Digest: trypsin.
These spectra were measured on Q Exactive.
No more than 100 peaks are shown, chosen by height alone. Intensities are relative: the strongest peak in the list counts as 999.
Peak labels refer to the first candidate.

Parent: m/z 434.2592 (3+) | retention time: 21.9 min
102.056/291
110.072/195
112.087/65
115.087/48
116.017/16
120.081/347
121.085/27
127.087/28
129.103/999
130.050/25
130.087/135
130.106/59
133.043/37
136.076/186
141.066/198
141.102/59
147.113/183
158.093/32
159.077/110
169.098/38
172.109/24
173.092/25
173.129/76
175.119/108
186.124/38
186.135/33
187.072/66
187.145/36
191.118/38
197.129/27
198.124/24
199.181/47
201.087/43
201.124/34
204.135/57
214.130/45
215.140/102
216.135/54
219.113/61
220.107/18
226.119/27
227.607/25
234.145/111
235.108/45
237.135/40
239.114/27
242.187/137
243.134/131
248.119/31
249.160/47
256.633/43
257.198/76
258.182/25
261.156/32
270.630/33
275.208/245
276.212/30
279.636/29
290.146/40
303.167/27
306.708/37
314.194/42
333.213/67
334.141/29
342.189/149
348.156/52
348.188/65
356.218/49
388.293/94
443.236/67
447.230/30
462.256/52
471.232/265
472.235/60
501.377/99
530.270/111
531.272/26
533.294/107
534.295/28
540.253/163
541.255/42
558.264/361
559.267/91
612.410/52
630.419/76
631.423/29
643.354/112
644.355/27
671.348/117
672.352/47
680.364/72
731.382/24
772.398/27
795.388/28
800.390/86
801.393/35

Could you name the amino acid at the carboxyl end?
Residue: lysine (K).

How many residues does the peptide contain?
Residues: 10.

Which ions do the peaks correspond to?
147.113 [y1 +K], 275.208 [y2 +K], 388.293 [y3 +I], 501.377 [y4 +L], 630.419 [y5 +E], 214.130 [b1 +[Carbamidomethyl]-R], 342.189 [b2 +Q], 471.232 [b3 +E], 558.264 [b4 +S], 279.636 [b4 2+], 671.348 [b5 +L], 800.390 [b6 +E], 129.103 [y1-H2O], 130.087 [y1-NH3], 257.198 [y2-H2O], 258.182 [y2-NH3], 612.410 [y5-H2O], 306.708 [y5-H2O 2+], 227.607 [b3-NH3 2+], 540.253 [b4-H2O], 270.630 [b4-H2O 2+], 186.135 [a1], 314.194 [a2], 443.236 [a3], 530.270 [a4], 643.354 [a5], 772.398 [a6], 356.218 [int LEL], 102.056 [imm E], 112.087 [imm R-NH3], 130.106 [y1-H2O isotope], 276.212 [y2 isotope], 472.235 [b3 isotope], 531.272 [a4 isotope], 541.255 [b4-H2O isotope], 559.267 [b4 isotope], 631.423 [y5 isotope], 644.355 [a5 isotope], 672.352 [b5 isotope], 801.393 [b6 isotope]

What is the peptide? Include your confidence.
  [Carbamidomethyl]-RQESLELIKK, probability 90%

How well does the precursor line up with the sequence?
With a calculated m/z of 434.2576, the error comes to +3.6 ppm.

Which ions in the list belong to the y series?
y1, y2, y3, y4 and y5.